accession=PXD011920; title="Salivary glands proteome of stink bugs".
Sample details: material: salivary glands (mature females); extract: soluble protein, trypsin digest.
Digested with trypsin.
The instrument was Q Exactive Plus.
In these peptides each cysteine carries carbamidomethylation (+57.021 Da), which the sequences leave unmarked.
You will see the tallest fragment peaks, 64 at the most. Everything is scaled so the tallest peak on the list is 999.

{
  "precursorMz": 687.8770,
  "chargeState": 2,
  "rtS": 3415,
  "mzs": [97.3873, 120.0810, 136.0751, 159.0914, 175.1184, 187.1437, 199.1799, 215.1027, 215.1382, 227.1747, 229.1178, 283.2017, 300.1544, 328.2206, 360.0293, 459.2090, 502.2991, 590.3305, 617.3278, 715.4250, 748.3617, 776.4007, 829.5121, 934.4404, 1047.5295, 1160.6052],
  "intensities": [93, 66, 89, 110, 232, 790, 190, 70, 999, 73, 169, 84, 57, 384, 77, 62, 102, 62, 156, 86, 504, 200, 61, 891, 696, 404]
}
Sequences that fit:
1. TLILWMDDVIR | 99%
PTMs: none
Molecular formula: C63H103N15O17S
Cleavages seen: 7 of 10
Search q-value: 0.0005
Observed mass: 1373.739 Da
Explained peaks: immonium W at 159.0914 | y1+ at 175.1184 | a2+ at 187.1437 | internal LI-CO at 199.1799 | internal DV at 215.1027 | b2+ at 215.1382 | internal LI at 227.1747 | b3+ at 328.2206 | y7-NH3++ at 459.2090 | y4+ at 502.2991 | y5+ at 617.3278 | y6+ at 748.3617 | y7+ at 934.4404 | y8+ at 1047.5295 | y9+ at 1160.6052